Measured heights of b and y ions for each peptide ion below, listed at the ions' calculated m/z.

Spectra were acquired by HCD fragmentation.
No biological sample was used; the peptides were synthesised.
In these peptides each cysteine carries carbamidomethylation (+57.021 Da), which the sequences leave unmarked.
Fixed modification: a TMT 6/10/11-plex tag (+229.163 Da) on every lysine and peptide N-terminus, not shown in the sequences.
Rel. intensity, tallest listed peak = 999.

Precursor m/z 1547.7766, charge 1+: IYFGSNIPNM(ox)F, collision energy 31
313.122	20	y2
343.254	100	b1
427.165	10	y3
506.318	130	b2
524.217	130	y4
653.386	120	b3
710.407	80	b4
797.440	140	b5
911.482	999	b6
1024.567	589	b7
1121.619	20	b8
1235.662	40	b9

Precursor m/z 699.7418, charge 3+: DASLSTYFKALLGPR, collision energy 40
175.119	400	y1
272.172	180	y2
329.193	380	y3
345.197	999	b1
416.234	450	b2
442.277	210	y4
503.266	749	b3
555.361	160	y5
616.350	460	b4
626.398	320	y6
703.382	350	b5
736.414	619	b9^2
741.438	180	y11^2
771.932	919	b10^2
804.430	420	b6
828.474	460	b11^2
841.496	270	y13^2
877.014	579	y14^2
885.016	290	b12^2
967.493	320	b7
983.656	240	y7

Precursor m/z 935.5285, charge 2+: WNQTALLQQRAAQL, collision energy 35
260.160	90	y2
416.250	759	b1
530.292	480	b2
558.336	140	y5
658.351	440	b3
686.394	150	y6
734.915	330	b10^2
759.399	400	b4
770.433	120	b11^2
805.952	280	b12^2
814.453	370	y7
830.436	689	b5
869.981	390	b13^2
927.537	999	y8
943.520	839	b6
1040.621	270	y9
1056.604	470	b7
1111.658	350	y10
1184.662	210	b8
1212.706	380	y11
1312.721	70	b9
1340.765	230	y12
1454.807	539	y13

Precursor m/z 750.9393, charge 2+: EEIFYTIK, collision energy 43
359.213	390	b1
376.276	490	y1
488.255	999	b2
489.360	190	y2
590.407	210	y3
601.339	460	b3
748.408	350	b4
753.471	140	y4
900.539	110	y5
911.471	150	b5
1012.519	80	b6
1013.623	30	y6
1125.603	10	b7
1142.666	20	y7

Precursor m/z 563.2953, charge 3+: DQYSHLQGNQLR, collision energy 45
175.119	416	y1
288.203	83	y2
345.197	458	b1
416.262	62	y3
430.709	146	b5^2
473.256	999	b2
487.251	21	b6^2
530.305	42	y4
551.280	21	b7^2
579.791	21	b8^2
587.326	458	y5
608.315	416	y10^2
636.319	749	b3
715.385	624	y6
723.351	978	b4
828.469	395	y7
860.410	104	b5
965.528	62	y8
1052.560	42	y9

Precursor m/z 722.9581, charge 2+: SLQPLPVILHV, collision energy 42
255.145	500	y2
317.202	120	b1
368.229	50	y3
430.286	220	b2
481.313	10	y4
558.345	999	b3
655.398	90	b4
677.434	10	y6
768.482	450	b5
865.534	30	b6
964.603	150	b7
1077.687	40	b8
1190.771	10	b9